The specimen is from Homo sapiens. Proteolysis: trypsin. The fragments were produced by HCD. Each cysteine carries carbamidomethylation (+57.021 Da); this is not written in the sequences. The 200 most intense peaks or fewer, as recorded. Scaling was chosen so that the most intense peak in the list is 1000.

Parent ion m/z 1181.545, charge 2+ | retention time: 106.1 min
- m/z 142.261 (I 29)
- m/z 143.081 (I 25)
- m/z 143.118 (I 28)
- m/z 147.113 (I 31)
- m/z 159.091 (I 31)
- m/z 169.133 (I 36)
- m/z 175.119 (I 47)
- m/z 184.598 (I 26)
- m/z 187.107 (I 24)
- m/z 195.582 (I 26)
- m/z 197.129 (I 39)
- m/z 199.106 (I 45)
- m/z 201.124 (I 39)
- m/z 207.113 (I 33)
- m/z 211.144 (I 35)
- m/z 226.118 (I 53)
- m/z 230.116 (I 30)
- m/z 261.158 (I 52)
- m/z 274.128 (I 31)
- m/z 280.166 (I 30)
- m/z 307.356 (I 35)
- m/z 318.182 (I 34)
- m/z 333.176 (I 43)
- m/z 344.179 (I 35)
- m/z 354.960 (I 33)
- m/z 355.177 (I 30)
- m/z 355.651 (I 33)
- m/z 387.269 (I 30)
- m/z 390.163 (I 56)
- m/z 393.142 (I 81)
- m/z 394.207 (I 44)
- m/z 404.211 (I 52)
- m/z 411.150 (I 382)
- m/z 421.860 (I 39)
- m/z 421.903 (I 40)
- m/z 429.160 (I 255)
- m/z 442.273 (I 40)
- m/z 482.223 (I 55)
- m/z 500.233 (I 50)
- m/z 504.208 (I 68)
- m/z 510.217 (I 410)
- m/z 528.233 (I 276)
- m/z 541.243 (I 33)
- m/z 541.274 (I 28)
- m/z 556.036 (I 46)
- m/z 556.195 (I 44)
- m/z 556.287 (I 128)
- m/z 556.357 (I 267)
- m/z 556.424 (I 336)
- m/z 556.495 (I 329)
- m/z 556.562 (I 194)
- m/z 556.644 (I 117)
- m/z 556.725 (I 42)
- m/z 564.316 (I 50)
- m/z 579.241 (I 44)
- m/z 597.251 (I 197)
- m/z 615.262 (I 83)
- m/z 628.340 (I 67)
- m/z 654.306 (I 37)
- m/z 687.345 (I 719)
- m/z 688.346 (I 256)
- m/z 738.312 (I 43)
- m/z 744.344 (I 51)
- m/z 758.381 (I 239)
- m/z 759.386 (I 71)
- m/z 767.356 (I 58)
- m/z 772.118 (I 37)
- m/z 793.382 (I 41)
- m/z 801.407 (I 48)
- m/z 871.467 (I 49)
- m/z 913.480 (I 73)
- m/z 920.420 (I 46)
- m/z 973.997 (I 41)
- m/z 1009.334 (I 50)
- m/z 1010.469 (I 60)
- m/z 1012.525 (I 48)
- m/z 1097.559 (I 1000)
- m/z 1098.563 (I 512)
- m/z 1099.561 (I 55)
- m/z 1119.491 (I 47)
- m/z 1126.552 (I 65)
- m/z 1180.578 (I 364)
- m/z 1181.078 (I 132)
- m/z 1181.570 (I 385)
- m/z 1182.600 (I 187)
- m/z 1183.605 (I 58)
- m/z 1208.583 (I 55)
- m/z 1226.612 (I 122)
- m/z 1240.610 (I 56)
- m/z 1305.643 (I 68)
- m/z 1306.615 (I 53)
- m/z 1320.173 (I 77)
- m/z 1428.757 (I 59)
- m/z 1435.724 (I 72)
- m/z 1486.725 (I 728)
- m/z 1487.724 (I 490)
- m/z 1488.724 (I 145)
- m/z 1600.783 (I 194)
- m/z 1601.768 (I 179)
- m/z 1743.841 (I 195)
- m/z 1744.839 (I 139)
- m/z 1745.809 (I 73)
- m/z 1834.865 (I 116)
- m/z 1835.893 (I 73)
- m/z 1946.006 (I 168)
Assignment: [-17.0265]-QESTVSFNPYEPELAPWAADK
How sure: 99%
Modified residues: cyclisation to pyroglutamate on the N-terminus; Chemical formula: C108H152N24O36; Matched intensity: 54%; Cleavages seen: 13 of 20; Protein match: Tyrosine-protein kinase SYK (SYK, P43405); Residues: 314-334; Organism: Homo sapiens; Measured neutral mass: 2361.075 Da; Residues the ladder does not order: Q1-T4, P9-Y10, P12-E13, P16-W17, A19-D20
Matched peaks: 143.081 [internal AA]; 147.113 [y1+]; 159.091 [W immonium]; 187.107 [internal VS]; 201.124 [internal TV]; 333.176 [y3+]; 355.177 [internal APW]; 390.163 [internal PYE]; 404.211 [y4+]; 411.150 [b4-H2O+]; 429.160 [b4+]; 500.233 [a5+]; 504.208 [internal NPYE]; 510.217 [b5-H2O+]; 528.233 [b5+]; 541.243 [internal PWAAD]; 597.251 [b6-H2O+]; 615.262 [b6+]; 687.345 [y6+]; 688.346 [y6+ isotope]; 758.381 [y7+]; 759.386 [y7+ isotope]; 871.467 [y8+]; 1097.559 [y10+]; 1098.563 [y10+ isotope]; 1099.561 [y10+ 2nd isotope]; 1208.583 [y11-H2O+]; 1226.612 [y11+]; 1486.725 [y13+]; 1487.724 [y13+ isotope]; 1488.724 [y13+ 2nd isotope]; 1600.783 [y14+]; 1834.865 [y16+]